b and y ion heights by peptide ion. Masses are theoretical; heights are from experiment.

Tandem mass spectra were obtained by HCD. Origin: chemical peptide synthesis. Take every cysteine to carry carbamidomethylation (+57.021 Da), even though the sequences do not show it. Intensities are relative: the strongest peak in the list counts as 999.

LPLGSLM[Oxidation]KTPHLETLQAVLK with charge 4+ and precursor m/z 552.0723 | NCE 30
{147.113, 133} y1 / {211.144, 163} b2 / {260.197, 122} y2 / {359.265, 10} y3 / {397.890, 31} b11+++
{430.302, 82} y4 / {468.282, 31} b5 / {478.599, 10} b13+++ / {512.281, 10} b14+++ / {542.308, 10} y14+++
{558.361, 92} y5 / {576.343, 102} y10++ / {581.366, 20} b6 / {596.331, 102} b11++ / {609.013, 41} y16+++
{624.869, 122} y11++ / {628.020, 316} y17+++ / {665.715, 540} y18+++ / {671.445, 41} y6 / {675.393, 92} y12++
{698.066, 999} y19+++ / {739.440, 112} y13++ / {767.919, 92} b14++ / {772.493, 173} y7 / {812.958, 61} y14++
{824.461, 31} b15++ / {856.496, 41} b8 / {869.500, 31} y15++ / {888.490, 20} b16++ / {901.535, 163} y8
{913.016, 31} y16++ / {924.008, 41} b17++ / {941.527, 173} y17++ / {998.069, 51} y18++ / {1014.619, 71} y9
{1248.731, 41} y11

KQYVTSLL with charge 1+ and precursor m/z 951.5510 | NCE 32
{257.161, 509} b2 / {420.224, 749} b3 / {519.293, 999} b4 / {620.340, 500} b5 / {707.372, 480} b6
{820.456, 839} b7

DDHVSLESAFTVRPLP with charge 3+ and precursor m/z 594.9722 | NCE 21
{116.071, 529} y1 / {326.207, 130} y3 / {341.716, 120} y6++ / {398.677, 60} b7++ / {415.250, 390} y7++
{442.193, 140} b8++ / {450.769, 60} y8++ / {467.188, 70} b4 / {477.712, 170} b9++ / {482.309, 240} y4
{494.285, 50} y9++ / {551.246, 150} b10++ / {554.221, 40} b5 / {581.377, 480} y5 / {601.770, 280} b11++
{667.305, 40} b6 / {682.425, 829} y6 / {729.355, 539} b13++ / {796.347, 170} b7 / {829.493, 589} y7
{834.441, 999} y15++ / {883.379, 220} b8 / {900.530, 30} y8 / {954.416, 440} b9 / {1101.485, 80} b10

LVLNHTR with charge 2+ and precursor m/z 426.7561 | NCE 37
{175.119, 240} y1 / {213.160, 240} b2 / {264.138, 80} y4++ / {276.167, 150} y2 / {320.680, 90} y5++
{370.214, 20} y6++ / {413.226, 230} y3 / {527.268, 509} y4 / {640.353, 999} y5 / {739.421, 180} y6

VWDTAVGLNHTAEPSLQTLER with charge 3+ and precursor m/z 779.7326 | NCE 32
{175.119, 180} y1 / {286.155, 430} b2 / {304.162, 40} y2 / {401.182, 150} b3 / {417.246, 60} y3
{472.264, 90} y8++ / {502.230, 40} b4 / {518.293, 110} y4 / {573.267, 80} b5 / {646.352, 110} y5
{672.335, 10} b6 / {691.357, 130} y12++ / {748.379, 90} y13++ / {759.436, 70} y6 / {804.921, 30} y14++
{833.431, 300} y15++ / {846.468, 100} y7 / {882.966, 220} y16++ / {910.452, 50} b17++ / {918.484, 150} y17++
{943.521, 999} y8 / {969.008, 180} y18++ / {1017.518, 150} b19++ / {1026.521, 410} y19++ / {1072.563, 220} y9
{1119.561, 60} y20++ / {1143.600, 430} y10 / {1244.648, 400} y11 / {1381.707, 140} y12 / {1394.670, 30} b13
{1495.750, 100} y13 / {1608.834, 20} y14 / {1665.855, 60} y15

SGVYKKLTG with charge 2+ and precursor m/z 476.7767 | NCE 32
{145.061, 290} b2 / {177.087, 609} y2 / {244.129, 460} b3 / {290.171, 30} y3 / {355.216, 440} y6++
{388.737, 70} b7++ / {404.750, 350} y7++ / {407.193, 70} b4 / {418.266, 430} y4 / {433.261, 529} y8++
{439.261, 140} b8++ / {535.287, 40} b5 / {546.361, 569} y5 / {663.382, 150} b6 / {709.424, 999} y6
{776.466, 270} b7 / {808.493, 110} y7 / {865.514, 50} y8

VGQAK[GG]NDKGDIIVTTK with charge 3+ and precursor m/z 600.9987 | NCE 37
{147.113, 619} y1 / {157.097, 300} b2 / {248.160, 669} y2 / {285.156, 220} b3 / {349.208, 999} y3
{356.193, 60} b4 / {448.277, 509} y4 / {487.798, 50} y9++ / {561.361, 270} y5 / {564.276, 80} b10++
{602.333, 70} y11++ / {620.818, 90} b11++ / {674.445, 200} y6 / {677.360, 70} b12++ / {723.402, 220} y12++
{758.920, 380} y13++ / {789.472, 60} y7 / {822.949, 130} y14++ / {846.493, 460} y8 / {851.460, 460} y15++
{974.588, 120} y9 / {1089.615, 100} y10 / {1127.544, 60} b10 / {1203.658, 200} y11 / {1353.712, 60} b12

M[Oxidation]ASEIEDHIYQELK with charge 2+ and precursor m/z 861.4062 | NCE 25
{147.113, 312} y1 / {219.080, 624} b2 / {260.197, 624} y2 / {306.112, 187} b3 / {389.239, 250} y3
{435.154, 437} b4 / {517.298, 250} y4 / {548.238, 312} b5 / {644.333, 187} y10++ / {667.290, 187} b11++
{677.281, 125} b6 / {680.361, 687} y5 / {708.854, 125} y11++ / {731.811, 687} b12++ / {752.370, 874} y12++
{787.888, 187} y13++ / {788.353, 62} b13++ / {792.308, 187} b7 / {793.445, 250} y6 / {929.367, 250} b8
{930.504, 437} y7 / {1042.451, 375} b9 / {1045.531, 500} y8 / {1174.574, 999} y9 / {1205.514, 250} b10
{1287.658, 500} y10 / {1333.573, 187} b11 / {1416.701, 250} y11 / {1462.615, 437} b12 / {1503.733, 375} y12
{1575.700, 250} b13

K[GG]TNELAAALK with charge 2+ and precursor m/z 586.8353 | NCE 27
{147.113, 370} y1 / {260.197, 280} y2 / {331.234, 220} y3 / {344.193, 280} b2 / {402.271, 240} y4
{421.722, 100} b7++ / {458.236, 60} b3 / {473.308, 250} y5 / {586.392, 210} y6 / {700.362, 110} b5
{715.435, 210} y7 / {771.400, 140} b6 / {829.478, 999} y8 / {842.437, 240} b7 / {913.474, 410} b8
{930.525, 549} y9 / {1026.558, 270} b9